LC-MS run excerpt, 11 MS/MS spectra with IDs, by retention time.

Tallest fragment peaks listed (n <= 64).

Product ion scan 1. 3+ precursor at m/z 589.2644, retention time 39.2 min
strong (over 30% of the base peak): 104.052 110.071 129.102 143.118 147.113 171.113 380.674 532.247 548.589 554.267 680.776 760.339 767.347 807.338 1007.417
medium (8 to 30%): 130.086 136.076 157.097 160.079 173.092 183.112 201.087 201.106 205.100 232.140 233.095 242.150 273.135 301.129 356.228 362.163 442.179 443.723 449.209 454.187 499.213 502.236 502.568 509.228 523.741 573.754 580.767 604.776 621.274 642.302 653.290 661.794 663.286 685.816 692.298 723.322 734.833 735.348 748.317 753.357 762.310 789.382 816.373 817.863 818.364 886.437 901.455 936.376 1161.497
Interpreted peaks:
- 147.113: y1
- 789.382: y6
- 642.302: y10^2
- 685.816: y11^2
- 767.347: y12^2
- 817.863: y13^2
- 233.095: b2
- 129.102: y1-18
- 130.086: y1-17
- 735.348: y12-64^2
- 205.100: a2
- 104.052: imm(M)
- 110.071: imm(H)
- 136.076: imm(Y)
- 818.364: y13^2 M+1
Top candidate: MTYSHEVEHM(ox)C(cam)VVK
Assignment confidence: highly likely
Modifications: oxidation on M10 and carbamidomethylation on C11; Backbone bonds with an ion: 6 of 13
Probably mixed in: GLAEDATDEEK (2+), giving b2 171.113, b3 242.150, y5 621.274, y7 807.338, y8 936.376, y9 1007.417

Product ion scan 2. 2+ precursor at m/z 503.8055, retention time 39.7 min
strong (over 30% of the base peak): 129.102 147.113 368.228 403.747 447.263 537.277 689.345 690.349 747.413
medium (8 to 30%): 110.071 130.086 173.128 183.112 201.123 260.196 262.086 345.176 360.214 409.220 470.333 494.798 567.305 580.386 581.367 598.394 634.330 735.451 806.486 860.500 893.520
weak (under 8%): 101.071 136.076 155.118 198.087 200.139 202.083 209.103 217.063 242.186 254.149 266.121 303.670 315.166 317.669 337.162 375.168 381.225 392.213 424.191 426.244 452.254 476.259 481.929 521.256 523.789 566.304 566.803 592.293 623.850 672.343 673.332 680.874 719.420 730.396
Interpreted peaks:
- 147.113: y1
- 260.196: y2
- 470.333: y4
- 598.394: y5
- 735.451: y6
- 368.228: y6^2
- 806.486: y7
- 403.747: y7^2
- 893.520: y8
- 447.263: y8^2
- 201.123: b2
- 409.220: b4
- 537.277: b5
- 634.330: b6
- 317.669: b6^2
- 747.413: b7
- 860.500: b8
- 129.102: y1-18
- 130.086: y1-17
- 242.186: y2-18
- 581.367: y5-17
- 183.112: b2-18
- 254.149: b3-18
- 173.128: a2
- 381.225: a4
- 719.420: a7
- 494.798: precursor-18^2
- 209.103: internal-AH
- 337.162: internal-AHQ
- 424.191: internal-SAHQ
- 476.259: internal-HQPI
- 101.071: imm(Q)
- 110.071: imm(H)
Top candidate: LSAHQPIIK
Assignment confidence: almost certain
Modifications: none; Backbone bonds with an ion: 8 of 8
Probably mixed in: M(ox)NLSNLKPAEGSTK (3+), giving b2 262.086, b3 375.168, y4 392.213, y5 521.256, y6 592.293, y7 689.345

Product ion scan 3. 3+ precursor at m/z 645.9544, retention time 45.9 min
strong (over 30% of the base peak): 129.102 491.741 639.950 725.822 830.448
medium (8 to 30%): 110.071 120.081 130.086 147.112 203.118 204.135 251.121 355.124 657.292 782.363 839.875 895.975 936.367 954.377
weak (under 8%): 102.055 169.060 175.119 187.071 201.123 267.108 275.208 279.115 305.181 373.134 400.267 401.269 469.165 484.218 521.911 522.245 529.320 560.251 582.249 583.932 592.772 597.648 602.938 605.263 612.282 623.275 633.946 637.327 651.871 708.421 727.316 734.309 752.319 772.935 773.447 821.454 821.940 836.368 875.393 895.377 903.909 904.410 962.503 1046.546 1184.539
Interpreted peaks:
- 147.112: y1
- 204.135: y2
- 305.181: y3
- 612.282: y5
- 491.741: y8^2
- 1184.539: y10
- 592.772: y10^2
- 657.292: y11^2
- 725.822: y12^2
- 782.363: y13^2
- 839.875: y14^2
- 560.251: y14^3
- 875.393: y15^2
- 583.932: y15^3
- 903.909: y16^2
- 602.938: y16^3
- 187.071: b2
- 373.134: b4
- 623.275: b6
- 752.319: b7
- 954.377: b9
- 895.377: b16^2
- 129.102: y1-18
- 130.086: y1-17
- 169.060: b2-18
- 355.124: b4-18
- 605.263: b6-18
- 734.309: b7-18
- 936.367: b9-18
- 102.055: a1
- 639.950: precursor-18^3
- 267.108: internal-HE
- 469.165: internal-HESD
- 110.071: imm(H)
- 120.081: imm(F)
- 904.410: y16^2 M+1
Top candidate: EGADIHESDVRDFC(cam)TGK
Assignment confidence: almost certain
Modifications: carbamidomethylation on C14; Backbone bonds with an ion: 12 of 16

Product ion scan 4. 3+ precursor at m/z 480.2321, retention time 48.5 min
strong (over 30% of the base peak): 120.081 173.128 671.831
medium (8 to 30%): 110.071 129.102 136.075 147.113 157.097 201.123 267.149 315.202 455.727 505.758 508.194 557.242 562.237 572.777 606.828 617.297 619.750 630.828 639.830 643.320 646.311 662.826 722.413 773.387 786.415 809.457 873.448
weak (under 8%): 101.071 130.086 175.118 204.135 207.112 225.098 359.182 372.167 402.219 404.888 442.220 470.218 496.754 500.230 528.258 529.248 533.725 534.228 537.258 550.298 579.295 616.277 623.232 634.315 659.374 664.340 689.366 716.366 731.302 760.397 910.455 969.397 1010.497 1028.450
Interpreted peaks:
- 175.118: y1
- 617.297: y5
- 716.366: y6
- 773.387: y7
- 910.455: y8
- 455.727: y8^2
- 537.258: y9^2
- 572.777: y10^2
- 646.311: y11^2
- 529.248: b4
- 528.258: y9-18^2
- 267.149: a2
- 372.167: internal-AYH
- 101.071: imm(Q)
- 110.071: imm(H)
- 120.081: imm(F)
- 136.075: imm(Y)
Top candidate: FFAYHGVGQQER
Assignment confidence: almost certain
Modifications: none; Backbone bonds with an ion: 8 of 11

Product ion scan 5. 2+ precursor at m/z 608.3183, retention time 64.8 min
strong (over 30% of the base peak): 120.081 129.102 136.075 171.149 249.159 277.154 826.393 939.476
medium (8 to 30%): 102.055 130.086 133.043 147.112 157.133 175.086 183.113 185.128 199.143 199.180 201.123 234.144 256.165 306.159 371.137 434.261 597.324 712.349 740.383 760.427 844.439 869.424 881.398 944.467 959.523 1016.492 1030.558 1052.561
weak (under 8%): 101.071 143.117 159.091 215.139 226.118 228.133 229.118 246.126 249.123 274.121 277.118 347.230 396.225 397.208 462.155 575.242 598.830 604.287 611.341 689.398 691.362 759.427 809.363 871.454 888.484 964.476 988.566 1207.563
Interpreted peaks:
- 147.112: y1
- 234.144: y2
- 347.230: y3
- 434.261: y4
- 597.324: y5
- 712.349: y6
- 826.393: y7
- 939.476: y8
- 1052.561: y9
- 277.154: b2
- 129.102: y1-18
- 130.086: y1-17
- 809.363: y7-17
- 964.476: b8-18
- 249.159: a2
- 183.113: internal-SI-18
- 201.123: internal-SI
- 228.133: internal-IN
- 136.075: imm(Y)
Top candidate: YLINDYSISK
Assignment confidence: almost certain
Modifications: none; Backbone bonds with an ion: 9 of 9

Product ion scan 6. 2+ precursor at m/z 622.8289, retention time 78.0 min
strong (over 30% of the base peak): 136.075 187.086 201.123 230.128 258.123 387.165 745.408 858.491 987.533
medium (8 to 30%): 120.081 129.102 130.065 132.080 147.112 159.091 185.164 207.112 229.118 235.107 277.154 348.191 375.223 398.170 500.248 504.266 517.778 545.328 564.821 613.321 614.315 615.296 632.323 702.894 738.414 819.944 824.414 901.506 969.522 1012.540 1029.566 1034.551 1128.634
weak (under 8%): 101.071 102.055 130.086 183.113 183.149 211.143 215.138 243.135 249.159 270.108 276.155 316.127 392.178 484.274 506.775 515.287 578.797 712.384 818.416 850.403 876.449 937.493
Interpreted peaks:
- 147.112: y1
- 276.155: y2
- 375.223: y3
- 504.266: y4
- 632.323: y5
- 745.408: y6
- 858.491: y7
- 987.533: y8
- 258.123: b2
- 387.165: b3
- 500.248: b4
- 129.102: y1-18
- 130.086: y1-17
- 615.296: y5-17
- 578.797: y9-17^2
- 230.128: a2
- 614.315: precursor-17^2
- 215.138: internal-EL-28
- 243.135: internal-EL
- 316.127: internal-WE
- 484.274: internal-ELIQ
- 101.071: imm(Q)
- 102.055: imm(E)
- 159.091: imm(W)
Top candidate: AWELIQEVEK
Assignment confidence: almost certain
Modifications: none; Backbone bonds with an ion: 8 of 9
Probably mixed in: DLYAYLVQNNKPTSLK (3+), giving b2 229.118, b3 392.178, y5 545.328, y8 901.506, y9 1029.566, y10 1128.634

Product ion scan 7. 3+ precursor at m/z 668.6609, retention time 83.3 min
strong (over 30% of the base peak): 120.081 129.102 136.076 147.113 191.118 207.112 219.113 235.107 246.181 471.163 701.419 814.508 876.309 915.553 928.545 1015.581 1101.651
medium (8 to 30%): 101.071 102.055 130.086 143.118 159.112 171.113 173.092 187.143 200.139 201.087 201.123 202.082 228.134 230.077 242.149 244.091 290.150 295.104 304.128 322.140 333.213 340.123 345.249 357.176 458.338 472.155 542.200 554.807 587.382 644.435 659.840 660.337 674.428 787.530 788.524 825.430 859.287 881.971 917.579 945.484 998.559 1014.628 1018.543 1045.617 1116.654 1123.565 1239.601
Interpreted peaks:
- 147.113: y1
- 246.181: y2
- 345.249: y3
- 458.338: y4
- 587.382: y5
- 701.419: y6
- 814.508: y7
- 928.545: y8
- 1015.581: y9
- 244.091: b3
- 876.309: b9
- 129.102: y1-18
- 130.086: y1-17
- 998.559: y9-17
- 340.123: b4-18
- 471.163: b5-18
- 472.155: b5-17
- 542.200: b6-18
- 859.287: b9-17
- 102.055: a1
- 357.176: internal-LNE
Top candidate: EGGNMASDNLSNLNELVVK
Assignment confidence: almost certain
Modifications: none; Backbone bonds with an ion: 11 of 18; Protein's organism: Bacteroides intestinalis

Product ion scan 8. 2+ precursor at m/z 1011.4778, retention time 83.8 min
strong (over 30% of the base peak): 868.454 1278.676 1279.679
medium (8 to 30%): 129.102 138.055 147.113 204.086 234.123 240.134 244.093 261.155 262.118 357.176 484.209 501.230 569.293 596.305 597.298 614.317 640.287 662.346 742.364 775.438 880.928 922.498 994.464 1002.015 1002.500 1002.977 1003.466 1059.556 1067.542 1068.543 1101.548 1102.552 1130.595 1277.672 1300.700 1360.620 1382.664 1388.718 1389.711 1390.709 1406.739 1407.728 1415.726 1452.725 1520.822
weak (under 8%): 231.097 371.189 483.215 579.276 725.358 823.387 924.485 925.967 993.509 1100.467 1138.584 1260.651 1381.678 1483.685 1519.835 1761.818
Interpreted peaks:
- 147.113: y1
- 261.155: y2
- 662.346: y6
- 775.438: y7
- 922.498: y8
- 1059.556: y9
- 1130.595: y10
- 1300.700: y12
- 1415.726: y13
- 880.928: y16^2
- 262.118: b2
- 1100.467: b10
- 1360.620: b12
- 1761.818: b16
- 129.102: y1-18
- 234.123: a2
- 1002.977: precursor-17^2
- 357.176: internal-DGIA
Top candidate: NFSEEDGIAHFINSSLNK
Assignment confidence: almost certain
Modifications: none; Backbone bonds with an ion: 10 of 17
Probably mixed in: GTVNEIQPLGSGLINDTYK (2+), giving b5 501.230, b6 614.317, y10 1067.542, y12 1277.672

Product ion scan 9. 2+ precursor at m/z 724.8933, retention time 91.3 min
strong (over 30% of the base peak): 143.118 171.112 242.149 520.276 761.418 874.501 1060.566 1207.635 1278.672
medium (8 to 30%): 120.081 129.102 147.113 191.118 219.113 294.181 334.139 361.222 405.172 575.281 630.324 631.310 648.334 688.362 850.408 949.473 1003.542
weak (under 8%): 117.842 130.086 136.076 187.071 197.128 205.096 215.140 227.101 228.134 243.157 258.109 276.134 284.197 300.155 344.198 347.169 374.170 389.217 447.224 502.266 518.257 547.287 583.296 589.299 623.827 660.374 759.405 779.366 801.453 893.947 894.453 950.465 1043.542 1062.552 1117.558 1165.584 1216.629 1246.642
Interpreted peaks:
- 147.113: y1
- 294.181: y2
- 520.276: y4
- 648.334: y5
- 761.418: y6
- 874.501: y7
- 1003.542: y8
- 1060.566: y9
- 1207.635: y10
- 1278.672: y11
- 171.112: b2
- 242.149: b3
- 389.217: b4
- 575.281: b6
- 688.362: b7
- 801.453: b8
- 129.102: y1-18
- 130.086: y1-17
- 502.266: y4-18
- 630.324: y5-18
- 631.310: y5-17
- 1043.542: y9-17
- 143.118: a2
- 361.222: a4
- 547.287: a6
- 660.374: a7
- 187.071: internal-GE
- 191.118: internal-AF-28
- 205.096: internal-FG
- 219.113: internal-AF
- 227.101: internal-PE
- 276.134: internal-AFG
- 300.155: internal-GEI
- 334.139: internal-FGE
- 374.170: internal-PEF
- 447.224: internal-FGEI
- 120.081: imm(F)
Top candidate: AVAFGEILQPEFK
Assignment confidence: almost certain
Modifications: none; Backbone bonds with an ion: 10 of 12

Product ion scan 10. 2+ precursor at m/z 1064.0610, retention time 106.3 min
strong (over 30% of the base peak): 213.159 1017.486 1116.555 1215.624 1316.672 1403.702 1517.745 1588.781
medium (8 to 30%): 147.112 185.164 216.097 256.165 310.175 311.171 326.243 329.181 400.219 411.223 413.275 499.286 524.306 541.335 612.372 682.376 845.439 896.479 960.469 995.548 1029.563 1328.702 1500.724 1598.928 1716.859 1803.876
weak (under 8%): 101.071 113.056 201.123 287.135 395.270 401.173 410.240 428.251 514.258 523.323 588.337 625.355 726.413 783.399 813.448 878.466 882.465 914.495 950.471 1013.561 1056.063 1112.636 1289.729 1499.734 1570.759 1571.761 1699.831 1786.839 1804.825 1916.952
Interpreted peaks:
- 147.112: y1
- 588.337: y5
- 1215.624: y11
- 1328.702: y12
- 256.165: b3
Top candidate: AIAVAC(cam)NVLNDADLVNLVDK
Assignment confidence: highly likely
Modifications: carbamidomethylation on C6; Backbone bonds with an ion: 5 of 19
Probably mixed in: IVISQANSTVVGDYGTITYK (2+), giving b2 213.159, y2 310.175, b3 326.243, y3 411.223, b4 413.275, y4 524.306, b5 541.335, b6 612.372, y5 625.355, y6 682.376, b7 726.413, b8 813.448, y7 845.439, b9 914.495, y8 960.469, b10 1013.561, y9 1017.486, b11 1112.636, y10 1116.555, y12 1316.672, y13 1403.702, y14 1517.745, y15 1588.781, y17 1803.876, y18 1916.952

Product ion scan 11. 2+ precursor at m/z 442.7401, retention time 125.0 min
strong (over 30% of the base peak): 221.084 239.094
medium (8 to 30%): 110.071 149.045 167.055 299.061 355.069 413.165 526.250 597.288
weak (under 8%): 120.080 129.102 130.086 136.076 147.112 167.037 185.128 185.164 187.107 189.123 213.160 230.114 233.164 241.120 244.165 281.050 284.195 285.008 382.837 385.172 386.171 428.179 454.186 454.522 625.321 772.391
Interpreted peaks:
- 189.123: y2
- 413.165: b4
- 526.250: b5
- 597.288: b6
- 385.172: a4
Top candidate: (pyro)-QSDVLAVLG
Assignment confidence: highly likely
Modifications: cyclisation to pyroglutamate on the N-terminus; Backbone bonds with an ion: 4 of 8

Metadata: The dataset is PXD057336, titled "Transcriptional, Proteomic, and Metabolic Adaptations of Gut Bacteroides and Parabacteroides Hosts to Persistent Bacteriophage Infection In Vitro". The protease used was trypsin. For these measurements the instrument was Orbitrap Exploris 480 and fragmentation was done by HCD.